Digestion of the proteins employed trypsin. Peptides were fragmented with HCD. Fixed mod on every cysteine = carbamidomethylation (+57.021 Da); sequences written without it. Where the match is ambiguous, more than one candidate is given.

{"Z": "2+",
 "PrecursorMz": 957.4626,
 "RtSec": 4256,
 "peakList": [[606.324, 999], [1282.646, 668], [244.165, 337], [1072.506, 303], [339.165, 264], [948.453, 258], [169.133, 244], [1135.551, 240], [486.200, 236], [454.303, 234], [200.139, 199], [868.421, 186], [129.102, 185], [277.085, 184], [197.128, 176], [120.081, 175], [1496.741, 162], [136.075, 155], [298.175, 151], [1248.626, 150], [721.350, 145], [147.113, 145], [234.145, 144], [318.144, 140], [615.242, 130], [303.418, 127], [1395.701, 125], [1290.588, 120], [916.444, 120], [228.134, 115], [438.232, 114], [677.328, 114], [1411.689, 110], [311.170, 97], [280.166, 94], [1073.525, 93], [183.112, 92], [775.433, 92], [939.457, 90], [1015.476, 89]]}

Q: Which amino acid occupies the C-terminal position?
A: It is lysine (K).

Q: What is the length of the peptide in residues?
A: 18 residues.

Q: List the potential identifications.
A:
#1 QVGAM(ox)EPLGFFDPAGFSK (99%)

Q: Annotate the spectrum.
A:
y1	147.113
y2	234.145
y4	438.232
y6	606.324
y7	721.350
y8	868.421
y10	1072.506
y12	1282.646
y13	1411.689
b2	228.134
y1-H2O	129.102
b4-NH3	339.165
b5-NH3	486.200
b6-NH3	615.242
b12-H2O	1290.588
a2	200.139
p-H2O 2+	948.453
internal-M(ox)E	277.085
internal-PLGFFD	677.328
imm. F	120.081

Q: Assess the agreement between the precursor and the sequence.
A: The m/z should be 957.4587 in theory, so the error is +4.0 ppm.